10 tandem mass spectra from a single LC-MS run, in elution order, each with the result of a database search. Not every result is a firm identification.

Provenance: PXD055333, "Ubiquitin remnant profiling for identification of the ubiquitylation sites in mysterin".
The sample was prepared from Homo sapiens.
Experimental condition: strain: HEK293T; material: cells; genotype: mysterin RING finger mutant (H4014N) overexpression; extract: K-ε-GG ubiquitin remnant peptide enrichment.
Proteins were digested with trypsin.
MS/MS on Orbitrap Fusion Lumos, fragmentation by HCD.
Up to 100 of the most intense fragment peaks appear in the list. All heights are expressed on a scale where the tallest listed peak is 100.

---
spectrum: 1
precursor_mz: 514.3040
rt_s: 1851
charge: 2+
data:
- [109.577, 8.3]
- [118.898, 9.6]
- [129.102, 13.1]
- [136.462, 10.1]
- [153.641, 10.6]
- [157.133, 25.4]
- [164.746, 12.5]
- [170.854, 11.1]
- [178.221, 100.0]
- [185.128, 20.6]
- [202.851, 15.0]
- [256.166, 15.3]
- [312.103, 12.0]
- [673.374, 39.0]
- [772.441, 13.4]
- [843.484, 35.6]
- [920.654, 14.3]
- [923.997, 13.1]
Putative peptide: ALAVK[GG]QQR [strong, 90%]
Modifications: a diglycine remnant of ubiquitin on K5
Share of listed intensity explained: 39%
Backbone bonds with an ion: 3 of 7
Annotation: 673.37: y(4), 772.44: y(5), 843.48: y(6), 185.13: b(2), 256.17: b(3), 157.13: a(2)

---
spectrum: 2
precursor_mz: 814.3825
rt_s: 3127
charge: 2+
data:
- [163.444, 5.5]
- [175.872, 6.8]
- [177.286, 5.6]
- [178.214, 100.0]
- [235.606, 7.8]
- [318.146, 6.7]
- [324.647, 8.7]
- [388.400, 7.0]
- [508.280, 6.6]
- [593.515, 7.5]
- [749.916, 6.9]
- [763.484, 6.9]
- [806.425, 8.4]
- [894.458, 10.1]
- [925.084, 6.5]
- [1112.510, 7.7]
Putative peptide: SEGK[GG]SMFAGVPTM[Oxidation]R [weak, 45%]; or SEGK[GG]SM[Oxidation]FAGVPTMR [very weak, 15%]
Too few site-determining ions to place the modification firmly.
Annotation, assuming the first: 894.46: y(8), 1112.51: y(10)

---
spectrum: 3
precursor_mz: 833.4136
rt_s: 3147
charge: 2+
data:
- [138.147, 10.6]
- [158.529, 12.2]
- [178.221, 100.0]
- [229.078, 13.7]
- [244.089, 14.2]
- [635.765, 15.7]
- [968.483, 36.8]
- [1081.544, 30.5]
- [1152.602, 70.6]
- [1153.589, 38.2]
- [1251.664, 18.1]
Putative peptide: GNDQVAISSK[GG]FETR [strong, 90%]
Modifications: a diglycine remnant of ubiquitin on K10
Share of listed intensity explained: 43%
Backbone bonds with an ion: 4 of 13
Annotation: 968.48: y(7), 1081.54: y(8), 1152.60: y(9), 1251.66: y(10)

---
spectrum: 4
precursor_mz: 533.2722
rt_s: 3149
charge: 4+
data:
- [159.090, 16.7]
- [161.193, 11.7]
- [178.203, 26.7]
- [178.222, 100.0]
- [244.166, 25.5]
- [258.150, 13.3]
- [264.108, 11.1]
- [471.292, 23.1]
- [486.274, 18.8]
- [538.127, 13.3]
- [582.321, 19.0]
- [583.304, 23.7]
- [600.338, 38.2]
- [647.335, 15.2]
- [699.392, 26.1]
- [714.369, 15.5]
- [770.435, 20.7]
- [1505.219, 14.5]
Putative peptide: WKEVAQDC[Carbamidomethyl]TK[GG]AVELNPK [moderate, 65%]; or WK[GG]EVAQDC[Carbamidomethyl]TKAVELNPK [very weak, 25%]
Too few site-determining ions to place the modification firmly.
Annotation, assuming the first: 244.17: y(2), 471.29: y(4), 600.34: y(5), 699.39: y(6), 770.44: y(7), 582.32: y(5)-H2O, 583.30: y(5)-NH3, 159.09: W immonium

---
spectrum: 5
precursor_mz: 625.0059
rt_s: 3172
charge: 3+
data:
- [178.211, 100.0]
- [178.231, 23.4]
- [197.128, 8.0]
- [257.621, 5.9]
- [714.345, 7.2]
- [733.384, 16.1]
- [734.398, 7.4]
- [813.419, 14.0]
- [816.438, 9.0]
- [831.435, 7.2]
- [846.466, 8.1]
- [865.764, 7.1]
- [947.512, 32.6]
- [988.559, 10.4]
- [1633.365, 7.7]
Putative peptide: DKVQAGDVITIDK[GG]ATGK [strong, 90%]
Modifications: a diglycine remnant of ubiquitin on K13
Share of listed intensity explained: 30%
Backbone bonds with an ion: 5 of 16
Annotation: 733.38: y(6), 846.47: y(7), 947.51: y(8), 714.35: b(7), 813.42: b(8)

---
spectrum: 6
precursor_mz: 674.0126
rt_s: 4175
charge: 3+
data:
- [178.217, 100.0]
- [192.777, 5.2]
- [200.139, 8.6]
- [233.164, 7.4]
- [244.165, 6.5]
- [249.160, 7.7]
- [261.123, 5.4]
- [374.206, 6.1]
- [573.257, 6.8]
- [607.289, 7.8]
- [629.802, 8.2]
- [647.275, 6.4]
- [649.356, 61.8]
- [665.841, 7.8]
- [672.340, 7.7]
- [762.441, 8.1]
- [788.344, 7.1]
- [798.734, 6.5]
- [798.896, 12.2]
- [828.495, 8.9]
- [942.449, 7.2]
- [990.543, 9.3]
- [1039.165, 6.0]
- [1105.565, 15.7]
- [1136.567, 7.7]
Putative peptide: FLHC[Carbamidomethyl]TEK[GG]DLIPYLEK [strong, 90%]
Modifications: carbamidomethylation on C4 and a diglycine remnant of ubiquitin on K7
Share of listed intensity explained: 34%
Backbone bonds with an ion: 5 of 14
Annotation: 649.36: y(5), 762.44: y(6), 990.54: y(8), 788.34: b(6), 573.26: b(8)++, 629.80: b(9)++, 233.16: a(2), 374.21: IPY internal

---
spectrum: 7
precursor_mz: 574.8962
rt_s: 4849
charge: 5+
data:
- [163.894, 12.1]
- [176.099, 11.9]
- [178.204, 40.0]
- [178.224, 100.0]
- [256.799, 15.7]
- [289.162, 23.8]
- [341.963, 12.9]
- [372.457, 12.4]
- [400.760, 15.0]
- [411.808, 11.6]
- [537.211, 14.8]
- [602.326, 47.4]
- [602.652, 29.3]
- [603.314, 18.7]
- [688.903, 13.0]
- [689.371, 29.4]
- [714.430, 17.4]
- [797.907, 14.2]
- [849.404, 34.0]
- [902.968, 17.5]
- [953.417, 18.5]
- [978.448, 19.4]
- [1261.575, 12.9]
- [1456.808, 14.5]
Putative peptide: GKEFEFSQLPLKVEFLEC[Carbamidomethyl]SAK[GG]GGR [strong, 90%]
Modifications: carbamidomethylation on C18 and a diglycine remnant of ubiquitin on K21
Share of listed intensity explained: 25%
Backbone bonds with an ion: 6 of 23
Annotation: 289.16: y(3), 689.37: y(6), 849.40: y(7), 978.45: y(8), 797.91: y(13)++, 902.97: y(15)++

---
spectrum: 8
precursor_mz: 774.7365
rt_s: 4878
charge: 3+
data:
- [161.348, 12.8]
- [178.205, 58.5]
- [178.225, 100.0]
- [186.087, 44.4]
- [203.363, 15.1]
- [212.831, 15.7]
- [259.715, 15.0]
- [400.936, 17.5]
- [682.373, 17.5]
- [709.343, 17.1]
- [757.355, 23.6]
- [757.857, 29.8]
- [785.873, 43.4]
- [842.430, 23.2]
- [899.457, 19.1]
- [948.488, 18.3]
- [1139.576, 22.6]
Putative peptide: GQIQVILGPM[Oxidation]FSGK[GG]STELMR [weak, 50%]; or GQIQVILGPMFSGK[GG]STELM[Oxidation]R [weak, 40%]
Too few site-determining ions to place the modification firmly.
Annotation, assuming the first: 757.36: y(12)++, 785.87: y(13)++, 842.43: y(14)++, 948.49: y(16)++, 186.09: b(2), 757.86: y(12)++ 13C

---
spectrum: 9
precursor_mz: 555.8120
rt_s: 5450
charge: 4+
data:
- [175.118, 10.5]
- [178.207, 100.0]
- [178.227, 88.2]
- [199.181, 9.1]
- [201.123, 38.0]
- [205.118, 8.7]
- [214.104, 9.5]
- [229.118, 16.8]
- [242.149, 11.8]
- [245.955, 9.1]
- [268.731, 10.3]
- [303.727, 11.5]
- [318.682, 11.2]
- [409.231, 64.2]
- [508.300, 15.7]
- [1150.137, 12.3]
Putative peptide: DLQLLQGSK[GG]FLQNLVPHR [weak, 60%]
Annotation: 175.12: y(1), 409.23: y(3), 205.12: y(3)++, 508.30: y(4), 229.12: b(2), 201.12: a(2)

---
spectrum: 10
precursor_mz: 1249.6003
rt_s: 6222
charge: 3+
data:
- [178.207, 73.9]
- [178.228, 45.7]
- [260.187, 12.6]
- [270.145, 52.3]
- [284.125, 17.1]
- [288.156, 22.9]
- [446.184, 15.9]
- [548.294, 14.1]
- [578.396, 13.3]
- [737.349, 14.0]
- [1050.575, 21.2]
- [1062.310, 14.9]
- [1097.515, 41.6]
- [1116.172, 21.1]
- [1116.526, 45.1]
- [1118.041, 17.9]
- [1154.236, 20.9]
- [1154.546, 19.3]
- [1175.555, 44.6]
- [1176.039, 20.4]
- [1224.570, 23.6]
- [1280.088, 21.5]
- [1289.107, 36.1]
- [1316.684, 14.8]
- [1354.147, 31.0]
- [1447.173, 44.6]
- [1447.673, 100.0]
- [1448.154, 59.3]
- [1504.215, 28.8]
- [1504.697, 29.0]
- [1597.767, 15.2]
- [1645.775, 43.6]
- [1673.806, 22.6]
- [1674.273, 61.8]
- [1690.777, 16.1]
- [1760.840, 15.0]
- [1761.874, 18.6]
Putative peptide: STVIGPGELWMQVDDC[Carbamidomethyl]VVAQNMHELFLEK[GG]MR [strong, 90%]
Modifications: carbamidomethylation on C16 and a diglycine remnant of ubiquitin on K29
Share of listed intensity explained: 37%
Backbone bonds with an ion: 9 of 30
Annotation: 548.29: y(3), 1050.58: y(7), 1316.68: y(9), 1760.84: y(13), 1224.57: y(19)++, 1354.15: y(21)++, 1447.17: y(22)++, 1673.81: y(27)++, 288.16: b(3), 1280.09: y(20)-NH3++, 270.15: b(3)-H2O, 284.13: PGE internal, 446.18: WMQ internal, 1447.67: y(22)++ 13C